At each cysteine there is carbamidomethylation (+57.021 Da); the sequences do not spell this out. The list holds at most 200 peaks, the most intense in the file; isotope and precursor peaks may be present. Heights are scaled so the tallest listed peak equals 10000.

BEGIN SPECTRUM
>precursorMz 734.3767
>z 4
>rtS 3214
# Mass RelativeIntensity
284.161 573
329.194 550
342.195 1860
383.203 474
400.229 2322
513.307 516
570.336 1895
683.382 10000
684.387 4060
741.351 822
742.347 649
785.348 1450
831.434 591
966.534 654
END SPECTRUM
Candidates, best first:
1. GPTGPIGPPGPAGQP(ox)GDKGEGGAP(ox)GLP(ox)GIAGPR: 0.30
2. GPTGPIGPP(ox)GPAGQPGDKGEGGAP(ox)GLP(ox)GIAGPR: 0.05
Peak assignments (first sequence):
y3+	329.194
y4+	400.229
y6+	570.336
y7+	683.382
y7++	342.195
y10+	966.534
b10+	831.434
y4-NH3+	383.203
P(ox)GL internal	284.161
y7+ M+1	684.387

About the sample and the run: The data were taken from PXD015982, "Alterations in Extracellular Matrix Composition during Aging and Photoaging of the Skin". The sample is from Homo sapiens. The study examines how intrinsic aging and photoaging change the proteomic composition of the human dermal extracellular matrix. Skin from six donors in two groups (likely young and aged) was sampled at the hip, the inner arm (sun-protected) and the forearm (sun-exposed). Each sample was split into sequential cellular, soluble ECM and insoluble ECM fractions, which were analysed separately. Recorded for this sample: material: skin, inner arm (sun-protected); extract: insoluble ECM fraction (CNBr digest). The protease here was trypsin. For these measurements the instrument was LTQ Orbitrap Velos.